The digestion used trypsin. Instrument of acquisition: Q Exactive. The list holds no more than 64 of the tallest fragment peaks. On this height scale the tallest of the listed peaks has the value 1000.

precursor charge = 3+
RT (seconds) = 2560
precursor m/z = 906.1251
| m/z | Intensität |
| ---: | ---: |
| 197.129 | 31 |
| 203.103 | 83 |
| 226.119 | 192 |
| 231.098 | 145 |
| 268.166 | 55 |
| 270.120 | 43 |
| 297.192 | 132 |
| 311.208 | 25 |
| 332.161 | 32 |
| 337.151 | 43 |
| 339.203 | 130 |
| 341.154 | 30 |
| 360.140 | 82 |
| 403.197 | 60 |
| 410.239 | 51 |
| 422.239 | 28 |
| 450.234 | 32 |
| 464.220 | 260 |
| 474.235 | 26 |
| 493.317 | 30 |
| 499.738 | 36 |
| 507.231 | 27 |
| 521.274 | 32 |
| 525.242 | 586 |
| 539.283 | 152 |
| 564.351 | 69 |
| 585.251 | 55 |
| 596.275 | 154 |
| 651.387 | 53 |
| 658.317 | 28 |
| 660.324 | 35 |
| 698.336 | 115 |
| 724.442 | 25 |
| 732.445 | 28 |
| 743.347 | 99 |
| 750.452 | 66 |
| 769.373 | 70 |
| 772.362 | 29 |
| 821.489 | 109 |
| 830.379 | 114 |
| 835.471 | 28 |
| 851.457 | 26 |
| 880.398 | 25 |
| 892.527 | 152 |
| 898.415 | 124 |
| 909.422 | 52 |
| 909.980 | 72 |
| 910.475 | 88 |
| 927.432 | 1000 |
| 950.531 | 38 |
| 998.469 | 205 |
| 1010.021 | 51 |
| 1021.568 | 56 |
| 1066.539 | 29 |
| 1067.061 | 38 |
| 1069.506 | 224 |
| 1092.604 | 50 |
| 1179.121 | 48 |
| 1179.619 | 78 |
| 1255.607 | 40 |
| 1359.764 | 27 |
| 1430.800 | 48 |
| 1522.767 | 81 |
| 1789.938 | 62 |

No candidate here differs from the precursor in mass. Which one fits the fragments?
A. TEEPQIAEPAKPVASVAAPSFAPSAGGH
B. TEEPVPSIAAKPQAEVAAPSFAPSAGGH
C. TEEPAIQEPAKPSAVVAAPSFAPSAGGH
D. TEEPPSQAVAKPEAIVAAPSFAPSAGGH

A = TEEPQIAEPAKPVASVAAPSFAPSAGGH. In terms of matched b and y ions, the counts are 23 for A, 15 for B, 20 for C and 15 for D.

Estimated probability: 99%
Annotation:
270.12,y_3
341.15,y_4
525.24,y_6
596.28,y_7
743.35,y_8
830.38,y_9
927.43,y_10
464.22,y_10++
998.47,y_11
499.74,y_11++
1069.51,y_12
1255.61,y_14
1522.77,y_17
909.98,y_20++
1010.02,y_22++
1179.12,y_25++
231.10,b_2
360.14,b_3
585.25,b_5
698.34,b_6
769.37,b_7
898.42,b_8
1789.94,b_18
507.23,y_6-H2O
909.42,y_10-H2O
880.40,b_8-H2O
203.10,a_2
197.13,int(PV)
226.12,int(PQ)
268.17,int(PVA)
297.19,int(PAK)
332.16,int(PSF)
339.20,int(PQI)
403.20,int(APSF)
410.24,int(PQIA)
493.32,int(PAKPV)
539.28,int(PQIAE)
564.35,int(PAKPVA)
910.48,y_20++ 13C
1179.62,y_25++ 13C